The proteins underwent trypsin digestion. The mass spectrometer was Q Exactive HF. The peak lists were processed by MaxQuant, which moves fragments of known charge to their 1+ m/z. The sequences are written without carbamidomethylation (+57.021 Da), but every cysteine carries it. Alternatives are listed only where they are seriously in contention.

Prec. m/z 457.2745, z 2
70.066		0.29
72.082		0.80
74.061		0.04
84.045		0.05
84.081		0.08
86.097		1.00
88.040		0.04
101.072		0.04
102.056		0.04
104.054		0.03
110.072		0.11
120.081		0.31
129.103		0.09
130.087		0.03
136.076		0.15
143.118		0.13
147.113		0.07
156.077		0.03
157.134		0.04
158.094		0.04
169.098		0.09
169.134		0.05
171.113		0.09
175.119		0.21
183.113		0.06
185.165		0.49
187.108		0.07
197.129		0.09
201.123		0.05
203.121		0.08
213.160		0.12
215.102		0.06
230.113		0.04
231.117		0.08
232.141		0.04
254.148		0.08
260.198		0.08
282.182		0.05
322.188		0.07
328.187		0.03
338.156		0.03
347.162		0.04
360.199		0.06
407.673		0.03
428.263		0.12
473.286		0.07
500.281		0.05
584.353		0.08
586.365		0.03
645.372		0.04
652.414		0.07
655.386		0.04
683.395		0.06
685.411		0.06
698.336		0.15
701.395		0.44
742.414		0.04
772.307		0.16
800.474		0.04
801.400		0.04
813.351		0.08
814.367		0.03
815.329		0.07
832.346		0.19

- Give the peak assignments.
  175.12: y1
232.14: y2
360.20: y3
473.29: y4
586.37: y5
701.40: y6
213.16: b2
328.19: b3
158.09: y1-NH3
185.17: a2
187.11: VS[Formyl]-CO internal
215.10: VS[Formyl] internal
72.08: V immonium
84.05: Q-NH3 immonium
86.10: L/I immonium
101.07: Q immonium

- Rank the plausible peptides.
  LVS[Formyl]LIQGR
P(correct): 90%
Runners-up: -

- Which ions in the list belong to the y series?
  y1, y2, y3, y4, y5 and y6.